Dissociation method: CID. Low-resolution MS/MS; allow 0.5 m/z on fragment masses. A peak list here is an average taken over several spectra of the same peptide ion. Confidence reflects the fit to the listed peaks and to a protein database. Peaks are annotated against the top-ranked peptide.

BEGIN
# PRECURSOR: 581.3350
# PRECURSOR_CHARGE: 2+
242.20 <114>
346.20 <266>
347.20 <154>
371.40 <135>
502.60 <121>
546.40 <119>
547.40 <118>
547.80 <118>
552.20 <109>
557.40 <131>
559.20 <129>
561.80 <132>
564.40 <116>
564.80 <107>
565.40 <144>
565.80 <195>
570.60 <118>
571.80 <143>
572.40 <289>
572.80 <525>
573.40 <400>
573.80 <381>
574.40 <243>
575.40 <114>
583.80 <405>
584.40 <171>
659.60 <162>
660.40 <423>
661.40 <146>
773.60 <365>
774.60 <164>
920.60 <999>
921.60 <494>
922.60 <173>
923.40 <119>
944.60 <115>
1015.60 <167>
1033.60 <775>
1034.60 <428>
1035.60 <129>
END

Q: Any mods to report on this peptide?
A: No, none to report.

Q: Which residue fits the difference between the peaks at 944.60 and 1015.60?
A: The peaks are 71.00 apart, matching alanine (A) with residue mass 71.04.

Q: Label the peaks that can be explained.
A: 242.20: b2+, 346.20: y4+, 371.40: b3-H2O+, 546.40: y6+, 572.80: precursor-H2O++, 660.40: y7+, 661.40: y7+ isotope, 773.60: y8+, 774.60: y8+ isotope, 920.60: y9+, 921.60: y9+ isotope, 944.60: b9+, 1015.60: b10+, 1033.60: y10+, 1034.60: y10+ isotope

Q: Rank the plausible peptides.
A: KLFLNAEGAAK
Probability: 99%
Other possibilities: none

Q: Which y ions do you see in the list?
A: y4, y6, y7, y8, y9 and y10.

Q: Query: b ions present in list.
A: b2, b9 and b10.

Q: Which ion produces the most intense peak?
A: m/z 920.60 is assigned as y9+, that is, the last 9 residues (FLNAEGAAK), charge 1+.

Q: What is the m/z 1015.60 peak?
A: The peak at m/z 1015.60 is b10+: the first 10 residues (KLFLNAEGAA), charge 1+.